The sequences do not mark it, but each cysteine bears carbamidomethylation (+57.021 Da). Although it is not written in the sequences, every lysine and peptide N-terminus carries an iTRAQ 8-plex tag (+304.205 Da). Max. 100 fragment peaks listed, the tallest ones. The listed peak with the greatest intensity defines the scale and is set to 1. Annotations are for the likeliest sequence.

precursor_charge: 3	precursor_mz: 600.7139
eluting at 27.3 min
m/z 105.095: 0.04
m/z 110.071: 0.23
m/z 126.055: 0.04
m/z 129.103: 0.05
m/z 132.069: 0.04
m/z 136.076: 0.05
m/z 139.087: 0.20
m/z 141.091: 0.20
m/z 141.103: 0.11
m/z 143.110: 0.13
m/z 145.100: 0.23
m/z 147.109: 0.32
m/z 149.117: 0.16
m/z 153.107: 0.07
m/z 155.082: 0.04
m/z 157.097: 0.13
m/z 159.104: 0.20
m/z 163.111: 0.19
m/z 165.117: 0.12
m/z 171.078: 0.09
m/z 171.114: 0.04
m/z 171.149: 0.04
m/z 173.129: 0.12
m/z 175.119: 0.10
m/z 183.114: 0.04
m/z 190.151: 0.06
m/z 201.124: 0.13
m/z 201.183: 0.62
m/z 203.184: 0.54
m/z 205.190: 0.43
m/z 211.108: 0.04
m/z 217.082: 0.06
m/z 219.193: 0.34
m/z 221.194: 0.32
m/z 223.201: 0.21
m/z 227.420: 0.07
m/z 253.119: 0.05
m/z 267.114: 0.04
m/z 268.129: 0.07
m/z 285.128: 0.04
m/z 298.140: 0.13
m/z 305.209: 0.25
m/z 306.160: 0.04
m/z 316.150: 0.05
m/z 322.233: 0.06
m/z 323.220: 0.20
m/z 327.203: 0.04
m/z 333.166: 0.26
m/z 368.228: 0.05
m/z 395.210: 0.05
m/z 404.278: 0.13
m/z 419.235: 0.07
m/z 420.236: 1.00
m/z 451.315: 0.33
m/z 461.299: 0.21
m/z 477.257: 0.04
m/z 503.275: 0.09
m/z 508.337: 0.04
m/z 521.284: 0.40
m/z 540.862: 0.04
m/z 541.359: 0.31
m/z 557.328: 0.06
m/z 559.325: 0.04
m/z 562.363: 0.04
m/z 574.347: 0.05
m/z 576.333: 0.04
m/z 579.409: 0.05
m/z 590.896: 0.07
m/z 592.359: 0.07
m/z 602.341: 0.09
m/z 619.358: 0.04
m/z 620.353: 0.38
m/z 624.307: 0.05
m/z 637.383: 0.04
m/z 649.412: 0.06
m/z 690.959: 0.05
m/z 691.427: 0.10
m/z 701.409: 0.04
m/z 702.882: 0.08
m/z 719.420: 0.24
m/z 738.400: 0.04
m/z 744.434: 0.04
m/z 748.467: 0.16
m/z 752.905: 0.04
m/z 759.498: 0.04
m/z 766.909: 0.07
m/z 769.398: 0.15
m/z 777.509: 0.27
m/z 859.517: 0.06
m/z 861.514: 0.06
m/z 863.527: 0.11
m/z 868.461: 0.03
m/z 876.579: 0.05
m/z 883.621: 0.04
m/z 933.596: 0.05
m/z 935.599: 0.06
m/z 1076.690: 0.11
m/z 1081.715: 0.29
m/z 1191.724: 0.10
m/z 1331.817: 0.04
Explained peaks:
420.236,b1
521.284,b2
620.353,b3
451.315,y1
541.359,y4++
1081.715,y4
305.209,whole tag
719.420,b4
691.427,a4
602.341,b3-H2O
503.275,b2-H2O
592.359,a3
590.896,y5++
690.959,y7++
1331.817,b7-H2O
883.621,y2
701.409,b4-H2O
Best hit: N[+0.9840]TVVPTKK
Confidence: confident, 99%
Runners-up: nothing close
Elemental formula: C60[13C]21H142N19[15N]3O22
Calculated mass: 1799.1285 Da
Share of listed intensity explained: 29%
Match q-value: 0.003
Taxon: Capra hircus
Order not shown by the fragments: P5-T6

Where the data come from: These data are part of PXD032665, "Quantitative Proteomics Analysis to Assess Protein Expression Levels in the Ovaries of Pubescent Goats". Origin (species): Capra hircus. Recorded for this sample: strain: Anhui white goat; material: ovary; itraq mix: prepubertal and pubertal ovaries. The protease here was trypsin. The data come from Q Exactive HF.